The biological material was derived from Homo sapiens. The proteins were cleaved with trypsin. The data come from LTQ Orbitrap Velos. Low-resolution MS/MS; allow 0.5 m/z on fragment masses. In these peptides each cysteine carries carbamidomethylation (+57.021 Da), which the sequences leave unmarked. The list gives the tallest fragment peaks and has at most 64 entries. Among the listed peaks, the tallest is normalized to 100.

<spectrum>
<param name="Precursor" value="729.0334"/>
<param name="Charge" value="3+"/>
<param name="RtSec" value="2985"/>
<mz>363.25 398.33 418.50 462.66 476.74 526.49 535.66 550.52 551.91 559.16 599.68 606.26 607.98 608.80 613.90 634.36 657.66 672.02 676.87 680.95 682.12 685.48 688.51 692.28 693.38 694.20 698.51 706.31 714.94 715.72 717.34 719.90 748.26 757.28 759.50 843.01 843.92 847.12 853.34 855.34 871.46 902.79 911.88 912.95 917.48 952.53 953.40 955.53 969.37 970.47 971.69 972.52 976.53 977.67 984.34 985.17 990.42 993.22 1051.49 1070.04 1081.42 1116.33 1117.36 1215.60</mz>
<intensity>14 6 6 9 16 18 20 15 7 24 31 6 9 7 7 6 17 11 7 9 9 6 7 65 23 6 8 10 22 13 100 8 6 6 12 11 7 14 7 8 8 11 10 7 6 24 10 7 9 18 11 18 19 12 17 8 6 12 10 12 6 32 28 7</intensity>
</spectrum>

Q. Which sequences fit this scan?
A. ELVDKATNVVM[Oxidation]NYSEIESK 99%

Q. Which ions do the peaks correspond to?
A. y6 (692.28), y9 (1116.33), y9 isotope (1117.36), y9^2+ (559.16), y8-NH3 or b9-H2O (952.53), y6 isotope (693.38), y12^2+ (714.94), b10^2+ (535.66), b17^2+ (976.53), b9 (970.47), b10-H2O^2+ (526.49), y3 (363.25), b16^2+ (911.88), y8 (969.37), y7 (855.34), b8 (871.46), y10 (1215.60), b7 (757.28)